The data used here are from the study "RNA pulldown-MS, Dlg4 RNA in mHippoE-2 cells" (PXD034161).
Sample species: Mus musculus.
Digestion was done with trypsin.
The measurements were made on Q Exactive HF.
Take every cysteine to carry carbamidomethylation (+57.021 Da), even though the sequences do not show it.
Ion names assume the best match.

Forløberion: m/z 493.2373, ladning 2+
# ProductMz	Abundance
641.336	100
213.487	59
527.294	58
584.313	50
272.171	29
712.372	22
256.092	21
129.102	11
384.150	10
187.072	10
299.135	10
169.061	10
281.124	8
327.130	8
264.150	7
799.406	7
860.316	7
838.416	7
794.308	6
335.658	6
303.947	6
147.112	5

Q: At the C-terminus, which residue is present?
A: Arginine, i.e. R.

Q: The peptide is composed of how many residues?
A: Residue count: 11.

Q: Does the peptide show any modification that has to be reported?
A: None to report.

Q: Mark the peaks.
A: y2+ at 272.17, y5+ at 527.29, y5++ at 264.15, y6+ at 584.31, y7+ at 641.34, y8+ at 712.37, y9+ at 799.41, b2+ at 187.07, y10-H2O+ at 838.42, b2-H2O+ at 169.06, b3-H2O+ at 256.09, b4-H2O+ at 327.13, b5-H2O+ at 384.15

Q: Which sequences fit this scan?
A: EGSAGGPGTPR
Chance of being right: 0.99